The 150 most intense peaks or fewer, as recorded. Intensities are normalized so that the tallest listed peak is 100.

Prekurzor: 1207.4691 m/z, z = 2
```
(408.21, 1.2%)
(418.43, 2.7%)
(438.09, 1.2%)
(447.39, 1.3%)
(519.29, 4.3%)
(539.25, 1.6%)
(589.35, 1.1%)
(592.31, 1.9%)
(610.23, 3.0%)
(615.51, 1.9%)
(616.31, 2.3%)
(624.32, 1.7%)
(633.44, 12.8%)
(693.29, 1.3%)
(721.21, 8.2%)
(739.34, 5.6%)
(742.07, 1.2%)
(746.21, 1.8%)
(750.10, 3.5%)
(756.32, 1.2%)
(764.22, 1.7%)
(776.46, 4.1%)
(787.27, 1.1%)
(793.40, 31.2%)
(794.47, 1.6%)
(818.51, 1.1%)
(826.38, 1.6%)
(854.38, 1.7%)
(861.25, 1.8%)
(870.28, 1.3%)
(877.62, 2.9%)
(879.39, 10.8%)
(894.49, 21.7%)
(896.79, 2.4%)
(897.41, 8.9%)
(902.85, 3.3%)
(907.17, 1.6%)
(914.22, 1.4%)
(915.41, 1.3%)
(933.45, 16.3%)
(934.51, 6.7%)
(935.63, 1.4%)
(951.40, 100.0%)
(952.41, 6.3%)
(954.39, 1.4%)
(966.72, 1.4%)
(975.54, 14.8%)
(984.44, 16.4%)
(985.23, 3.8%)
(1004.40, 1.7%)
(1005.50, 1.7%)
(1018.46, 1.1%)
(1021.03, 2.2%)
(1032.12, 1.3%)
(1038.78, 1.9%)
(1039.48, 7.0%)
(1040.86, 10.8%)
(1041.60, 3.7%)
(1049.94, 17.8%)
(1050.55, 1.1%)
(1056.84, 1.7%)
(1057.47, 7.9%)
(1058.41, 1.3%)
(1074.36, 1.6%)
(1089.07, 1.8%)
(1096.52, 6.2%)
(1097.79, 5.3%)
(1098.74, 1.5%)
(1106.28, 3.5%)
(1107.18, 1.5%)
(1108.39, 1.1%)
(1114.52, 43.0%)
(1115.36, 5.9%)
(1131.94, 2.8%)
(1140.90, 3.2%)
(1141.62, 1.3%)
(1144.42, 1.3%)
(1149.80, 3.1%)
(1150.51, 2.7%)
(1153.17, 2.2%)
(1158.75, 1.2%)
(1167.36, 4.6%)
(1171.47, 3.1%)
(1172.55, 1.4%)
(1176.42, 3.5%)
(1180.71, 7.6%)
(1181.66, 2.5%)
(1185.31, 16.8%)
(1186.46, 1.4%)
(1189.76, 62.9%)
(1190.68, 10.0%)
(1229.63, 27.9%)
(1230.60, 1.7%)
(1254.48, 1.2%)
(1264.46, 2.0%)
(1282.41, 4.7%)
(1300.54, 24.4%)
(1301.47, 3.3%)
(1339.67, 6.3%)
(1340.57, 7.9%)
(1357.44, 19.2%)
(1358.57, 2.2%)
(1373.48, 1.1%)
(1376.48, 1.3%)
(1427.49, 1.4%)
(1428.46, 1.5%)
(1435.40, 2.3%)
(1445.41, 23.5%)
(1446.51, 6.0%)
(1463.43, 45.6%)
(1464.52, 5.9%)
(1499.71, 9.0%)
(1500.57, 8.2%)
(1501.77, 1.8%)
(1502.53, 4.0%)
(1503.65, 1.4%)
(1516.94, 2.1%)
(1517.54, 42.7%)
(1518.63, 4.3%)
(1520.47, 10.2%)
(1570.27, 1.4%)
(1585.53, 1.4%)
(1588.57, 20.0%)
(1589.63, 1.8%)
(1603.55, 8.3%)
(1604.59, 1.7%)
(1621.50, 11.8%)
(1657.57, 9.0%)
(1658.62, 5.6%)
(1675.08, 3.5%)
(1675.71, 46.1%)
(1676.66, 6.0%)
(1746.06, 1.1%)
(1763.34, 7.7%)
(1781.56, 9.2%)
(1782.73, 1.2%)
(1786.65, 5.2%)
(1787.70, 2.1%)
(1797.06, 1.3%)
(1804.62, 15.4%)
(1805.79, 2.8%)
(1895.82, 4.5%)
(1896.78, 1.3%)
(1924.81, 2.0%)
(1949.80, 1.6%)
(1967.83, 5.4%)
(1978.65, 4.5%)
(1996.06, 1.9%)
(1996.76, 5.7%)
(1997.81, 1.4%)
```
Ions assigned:
y4: 519.29
y5 +N: 633.44
y6 +C[Carbamidomethyl]: 793.40
y7 +T: 894.49
y8 +G: 951.40
y9 +Y: 1114.52
y10 +D: 1229.63
y11 +Q: 1357.44
y12 +C[Carbamidomethyl]: 1517.54
y13 +A: 1588.57
y14 +S: 1675.71
y15 +E: 1804.62
y15²⁺: 902.85
y16 +Y: 1967.83
y16²⁺: 984.44
y17²⁺ +M: 1049.94
b5: 610.23
b6 +E: 739.34
b8 +SA: 897.41
b9 +C[Carbamidomethyl]: 1057.47
b10 +Q: 1185.31
b11 +D: 1300.54
b12 +Y: 1463.43
b13 +G: 1520.47
b14 +T: 1621.50
b15 +C[Carbamidomethyl]: 1781.56
b16 +N: 1895.82
b17 +T: 1996.76
y5-NH3: 616.31
y8-H2O: 933.45
y9-H2O: 1096.52
y11-H2O: 1339.67
y11-NH3: 1340.57
y14-H2O: 1657.57
y15-H2O: 1786.65
y16-H2O²⁺: 975.54
y17-H2O²⁺: 1040.86
b6-H2O: 721.21
b8-H2O: 879.39
b9-H2O: 1039.48
b10-H2O: 1167.36
b11-H2O: 1282.41
b12-H2O: 1445.41
b13-H2O: 1502.53
b14-H2O: 1603.55
b17-H2O: 1978.65
y6 iso1: 794.47
y8-H2O iso1: 934.51
y8 iso1: 952.41
b9 iso1: 1058.41
y9 iso1: 1115.36
b10 iso1: 1186.46
y10 iso1: 1230.60
b11 iso1: 1301.47
y11 iso1: 1358.57
b12 iso1: 1464.52
b13-H2O iso1: 1503.65
y12 iso1: 1518.63
y13 iso1: 1589.63
y14 iso1: 1676.66
b15 iso1: 1782.73
y15 iso1: 1805.79
b16 iso1: 1896.78
b17 iso1: 1997.81
Possible peptides:
1. DSIMYESAC[Carbamidomethyl]QDYGTC[Carbamidomethyl]NTDQR	firm, 99%
PTMs: carbamidomethylation on C9 and carbamidomethylation on C15; Theoretical neutral mass: 2412.9257 Da; Cleavages seen: 15 of 19; Precursor neutral mass: 2412.924 Da; Order not fixed by the main ion series: D1-I3, D18-R20

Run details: This one is from Saccharomyces cerevisiae. Experimental condition: material: mother cells; treatment: alpha-factor synchronization; time: one cell cycle after G1 release; fraction: fraction 1. Peptides were generated by digestion with trypsin. The data come from LTQ Orbitrap. Low-resolution MS/MS; allow 0.5 m/z on fragment masses.